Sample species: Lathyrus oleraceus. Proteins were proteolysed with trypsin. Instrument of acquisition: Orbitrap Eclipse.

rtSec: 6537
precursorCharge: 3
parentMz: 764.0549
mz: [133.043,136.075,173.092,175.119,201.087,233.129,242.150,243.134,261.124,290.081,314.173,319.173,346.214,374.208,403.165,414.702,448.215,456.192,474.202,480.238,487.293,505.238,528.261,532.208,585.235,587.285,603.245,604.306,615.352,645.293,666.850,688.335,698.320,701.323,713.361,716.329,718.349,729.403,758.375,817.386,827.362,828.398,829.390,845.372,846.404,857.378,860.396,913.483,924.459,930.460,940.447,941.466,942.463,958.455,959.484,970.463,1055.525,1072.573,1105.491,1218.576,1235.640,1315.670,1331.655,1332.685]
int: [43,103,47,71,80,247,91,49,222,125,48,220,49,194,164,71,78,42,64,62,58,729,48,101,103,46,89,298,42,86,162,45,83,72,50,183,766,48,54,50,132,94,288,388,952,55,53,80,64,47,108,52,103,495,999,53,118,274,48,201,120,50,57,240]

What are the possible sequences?
EALC[Carbamidomethyl]ELELPYILQNVGEGSR
Match probability: 0.99

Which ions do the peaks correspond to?
133.043,Imm-C(cam)
136.075,Imm-Y
173.092,a2+
175.119,y1+
201.087,b2+
233.129,int PY-CO
242.150,int LQ
243.134,int EL
261.124,int PY
290.081,int C[Carbamidomethyl]E
314.173,b3+
319.173,y3+
374.208,int LPY
403.165,int LC[Carbamidomethyl]E
414.702,y8-H2O++
448.215,y4+
456.192,b4-H2O+
474.202,b4+
487.293,int LPYI
505.238,y5+
532.208,int C[Carbamidomethyl]ELE
585.235,b5-H2O+
587.285,y6-NH3+
603.245,b5+
604.306,y6+
615.352,int PYILQ
666.850,y12++
688.335,a6+
698.320,b6-H2O+
701.323,y7-NH3+
716.329,b6+
718.349,y7+
758.375,prec-NH3+++
827.362,b7-H2O+
828.398,y8-H2O+
845.372,b7+
846.404,y8+
930.460,a8+
940.447,b8-H2O+
942.463,y9-NH3+
958.455,b8+
959.484,y9+
1072.573,y10+
1218.576,b10+
1235.640,y11+
1315.670,y12-NH3+
1331.655,b11+
1332.685,y12+

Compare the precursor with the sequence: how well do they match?
Theoretical m/z 764.0510; mass error +5.1 ppm.

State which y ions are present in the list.
y1, y3, y4, y5, y6, y7, y8, y9, y10, y11 and y12.

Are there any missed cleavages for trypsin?
Missed cleavages: none.